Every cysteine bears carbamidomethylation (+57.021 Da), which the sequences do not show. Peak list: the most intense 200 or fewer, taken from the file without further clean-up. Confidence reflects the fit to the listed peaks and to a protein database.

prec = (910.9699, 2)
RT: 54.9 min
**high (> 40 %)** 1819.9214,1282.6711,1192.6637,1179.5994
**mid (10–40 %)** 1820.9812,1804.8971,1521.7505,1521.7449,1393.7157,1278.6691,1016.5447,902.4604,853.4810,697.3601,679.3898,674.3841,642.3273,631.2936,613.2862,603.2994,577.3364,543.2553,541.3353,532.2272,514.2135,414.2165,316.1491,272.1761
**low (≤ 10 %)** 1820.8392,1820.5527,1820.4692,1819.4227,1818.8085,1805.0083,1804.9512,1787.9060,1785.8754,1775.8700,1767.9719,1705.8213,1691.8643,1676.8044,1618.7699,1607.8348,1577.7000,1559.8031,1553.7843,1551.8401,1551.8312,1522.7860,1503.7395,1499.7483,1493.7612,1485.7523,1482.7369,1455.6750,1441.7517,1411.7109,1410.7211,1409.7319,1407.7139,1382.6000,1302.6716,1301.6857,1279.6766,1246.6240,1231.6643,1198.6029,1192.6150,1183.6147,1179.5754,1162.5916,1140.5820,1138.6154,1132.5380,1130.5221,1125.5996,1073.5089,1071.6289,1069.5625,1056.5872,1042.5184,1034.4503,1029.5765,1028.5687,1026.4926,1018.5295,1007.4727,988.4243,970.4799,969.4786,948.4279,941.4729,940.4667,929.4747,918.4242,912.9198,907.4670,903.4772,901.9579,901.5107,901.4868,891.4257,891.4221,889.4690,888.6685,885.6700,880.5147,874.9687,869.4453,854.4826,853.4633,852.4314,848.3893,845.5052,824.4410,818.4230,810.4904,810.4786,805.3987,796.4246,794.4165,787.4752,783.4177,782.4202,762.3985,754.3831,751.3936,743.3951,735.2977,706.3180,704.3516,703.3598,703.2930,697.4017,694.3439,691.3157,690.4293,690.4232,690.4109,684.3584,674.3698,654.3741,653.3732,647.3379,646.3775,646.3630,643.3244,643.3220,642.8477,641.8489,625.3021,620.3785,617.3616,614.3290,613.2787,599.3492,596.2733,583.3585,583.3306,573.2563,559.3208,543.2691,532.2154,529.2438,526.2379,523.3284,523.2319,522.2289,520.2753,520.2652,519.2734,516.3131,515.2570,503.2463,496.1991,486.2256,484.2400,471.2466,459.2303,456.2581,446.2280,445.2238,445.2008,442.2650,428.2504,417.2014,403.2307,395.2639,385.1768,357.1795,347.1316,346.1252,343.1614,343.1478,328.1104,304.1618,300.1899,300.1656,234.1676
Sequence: WINEVYDNLGTLVER
Confidence: 0.99
Chemical formula: C82H125N21O26; Calculated monoisotopic mass: 1819.9105 Da; Explained intensity: 24%; Bonds covered: 12 of 14; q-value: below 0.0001; Source protein: Urocanate hydratase (hutU, A0A3M7TKG7); Residues: 282-296; Organism: Chryseobacterium nematophagum
Fragment assignments:
272.18	a2
300.17	b2
304.16	y2
343.16	NEV internal
357.18	INE internal
403.23	y3
414.22	b3
516.31	y4
526.24	b4-NH3
543.26	b4
599.35	y5-H2O
614.33	a5
617.36	y5
625.30	b5-NH3
642.33	b5
674.38	y6
704.35	y12++
787.48	y7
805.40	b6
901.51	y8
901.96	precursor-H2O++
902.46	precursor-NH3++
1016.54	y9
1034.45	b8
1130.52	b9-NH3
1162.59	y10-NH3
1179.60	y10
1278.67	y11
1279.68	y11 isotope
1407.71	y12
1499.75	b13-H2O
1503.74	y13-H2O
1521.75	y13
Apparently also in the isolation window: SVETDVPEIYIPIYGK [z=2] - b3 316.15, b4 417.20, b5 532.23, y5 577.34, b6 631.29, y6 690.42, y7 853.48, b9 970.48, y10 1192.66, b11 1246.62

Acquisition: Sample source (organism): Chryseobacterium nematophagum. The sample: material: culture supernatant (secreted proteins); time: overnight culture; extract: TCA precipitation. The peptides come from proteins digested with trypsin. The spectra were recorded on timsTOF HT.